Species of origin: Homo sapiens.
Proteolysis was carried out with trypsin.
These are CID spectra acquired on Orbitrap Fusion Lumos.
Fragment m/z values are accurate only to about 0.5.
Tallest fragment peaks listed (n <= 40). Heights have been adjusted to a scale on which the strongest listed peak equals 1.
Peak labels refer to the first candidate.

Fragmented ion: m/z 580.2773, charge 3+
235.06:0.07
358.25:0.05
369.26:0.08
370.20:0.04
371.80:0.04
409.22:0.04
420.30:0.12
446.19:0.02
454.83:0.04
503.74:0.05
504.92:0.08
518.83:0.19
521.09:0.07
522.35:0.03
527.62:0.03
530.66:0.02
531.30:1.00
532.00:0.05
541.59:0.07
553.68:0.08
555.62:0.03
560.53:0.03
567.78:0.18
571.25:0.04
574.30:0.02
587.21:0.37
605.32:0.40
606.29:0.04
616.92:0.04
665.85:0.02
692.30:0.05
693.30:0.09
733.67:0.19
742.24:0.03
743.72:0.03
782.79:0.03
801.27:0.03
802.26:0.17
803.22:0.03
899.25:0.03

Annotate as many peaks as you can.
* 605.32 = y5
* 587.21 = y5-H2O
* 733.67 = b11-H3PO4^2
* 518.83 = b7-H3PO4^2
* 567.78 = b7^2 or b8-H3PO4^2
* 802.26 = b5-H3PO4
* 420.30 = y7^2
* 358.25 = b1
* 503.74 = y8^2
* 454.83 = y8-H3PO4^2
* 409.22 = y3
* 371.80 = y6^2
* 606.29 = y5 iso1
* 616.92 = b9-H3PO4^2
* 782.79 = b11^2
* 803.22 = b5-H3PO4 iso1

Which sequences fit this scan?
(tmt)-QYPDS(ph)PHPVPHR
Assignment confidence: 0.99

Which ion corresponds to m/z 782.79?
The ion b11^2 accounts for m/z 782.79: the first 11 residues (QYPDSPHPVPH), charge 2+.

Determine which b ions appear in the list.
b1 and b11.